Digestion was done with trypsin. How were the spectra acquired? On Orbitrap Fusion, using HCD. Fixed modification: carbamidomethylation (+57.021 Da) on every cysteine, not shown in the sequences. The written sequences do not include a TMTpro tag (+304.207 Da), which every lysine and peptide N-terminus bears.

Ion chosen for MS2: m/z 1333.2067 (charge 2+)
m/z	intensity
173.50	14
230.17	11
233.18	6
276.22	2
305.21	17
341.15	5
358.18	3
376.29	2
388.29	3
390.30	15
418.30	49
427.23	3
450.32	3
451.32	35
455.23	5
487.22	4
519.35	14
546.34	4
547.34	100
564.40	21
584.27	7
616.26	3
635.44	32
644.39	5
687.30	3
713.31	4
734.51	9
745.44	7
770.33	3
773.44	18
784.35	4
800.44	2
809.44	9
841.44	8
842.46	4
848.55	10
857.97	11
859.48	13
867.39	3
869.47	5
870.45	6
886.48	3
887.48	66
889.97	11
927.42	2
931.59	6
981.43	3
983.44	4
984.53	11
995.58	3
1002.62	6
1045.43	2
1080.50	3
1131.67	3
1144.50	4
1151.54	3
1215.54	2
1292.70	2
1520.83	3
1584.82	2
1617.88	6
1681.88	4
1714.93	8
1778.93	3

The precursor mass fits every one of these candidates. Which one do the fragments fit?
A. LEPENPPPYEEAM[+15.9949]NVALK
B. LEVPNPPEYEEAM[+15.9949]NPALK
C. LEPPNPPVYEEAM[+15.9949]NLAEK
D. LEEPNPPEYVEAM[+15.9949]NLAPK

A (LEPENPPPYEEAM[+15.9949]NVALK).

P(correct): 99%
Fragment assignments: 305.21 (cleaved tag), 341.15 (int PEN), 358.18 (int PPY), 390.30 (a1), 418.30 (b1), 451.32 (y1), 455.23 (int PPPY), 487.22 (int PPYE), 519.35 (a2), 547.34 (b2), 564.40 (y2), 584.27 (int PPPYE), 616.26 (int PPYEE), 635.44 (y3), 644.39 (b3), 687.30 (int PPYEEA), 713.31 (int PPPYEE), 734.51 (y4), 745.44 (a4), 773.44 (b4), 809.44 (y12-CH4SO^2), 841.44 (y12^2), 848.55 (y5), 857.97 (y13-CH4SO^2), 859.48 (a5), 869.47 (b5-H2O), 870.45 (b5-NH3), 887.48 (b5), 889.97 (y13^2), 931.59 (y6-CH4SO), 984.53 (b6), 995.58 (y6), 1002.62 (y7-CH4SO), 1131.67 (y8-CH4SO), 1520.83 (y11-CH4SO), 1584.82 (y11), 1617.88 (y12-CH4SO), 1681.88 (y12), 1714.93 (y13-CH4SO), 1778.93 (y13)